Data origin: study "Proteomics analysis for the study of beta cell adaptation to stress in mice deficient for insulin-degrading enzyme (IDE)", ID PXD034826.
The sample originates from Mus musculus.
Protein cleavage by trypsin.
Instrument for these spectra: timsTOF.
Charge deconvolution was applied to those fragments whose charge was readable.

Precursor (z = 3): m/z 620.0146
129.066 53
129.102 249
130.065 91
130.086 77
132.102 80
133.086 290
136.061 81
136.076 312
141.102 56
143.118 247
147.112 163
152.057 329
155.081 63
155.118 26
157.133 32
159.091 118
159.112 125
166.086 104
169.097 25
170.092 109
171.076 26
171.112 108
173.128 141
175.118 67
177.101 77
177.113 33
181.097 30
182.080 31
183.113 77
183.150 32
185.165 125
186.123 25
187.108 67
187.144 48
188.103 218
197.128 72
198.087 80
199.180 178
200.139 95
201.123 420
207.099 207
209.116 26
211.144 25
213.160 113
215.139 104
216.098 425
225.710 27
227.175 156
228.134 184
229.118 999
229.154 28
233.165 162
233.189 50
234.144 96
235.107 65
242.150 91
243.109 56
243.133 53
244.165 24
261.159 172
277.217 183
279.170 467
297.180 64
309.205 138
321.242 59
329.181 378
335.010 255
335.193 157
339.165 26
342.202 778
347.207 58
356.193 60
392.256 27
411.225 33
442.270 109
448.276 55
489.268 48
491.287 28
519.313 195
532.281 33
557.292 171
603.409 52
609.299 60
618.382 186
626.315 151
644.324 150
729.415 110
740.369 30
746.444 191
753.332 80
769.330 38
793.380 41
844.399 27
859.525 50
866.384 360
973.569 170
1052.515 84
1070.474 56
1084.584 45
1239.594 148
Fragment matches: 129.102 = y(1)-H2O, 130.086 = y(1)-NH3, 147.112 = y(1), 188.103 = a(2), 198.087 = b(2)-H2O, 216.098 = b(2), 234.144 = y(2), 329.181 = b(3), 335.193 = y(3), 342.202 = internal LLD, 356.193 = internal IQN, 442.270 = b(4), 448.276 = y(4), 519.313 = y(5), 557.292 = b(5), 618.382 = y(6), 626.315 = b(6)-H2O, 644.324 = b(6), 729.415 = y(7)-NH3, 746.444 = y(7), 859.525 = y(8), 973.569 = y(9)
Best candidate: (+57.02)-SALLDSIQNLQVALTSK - 0.75
Measured neutral mass: 1857.022 Da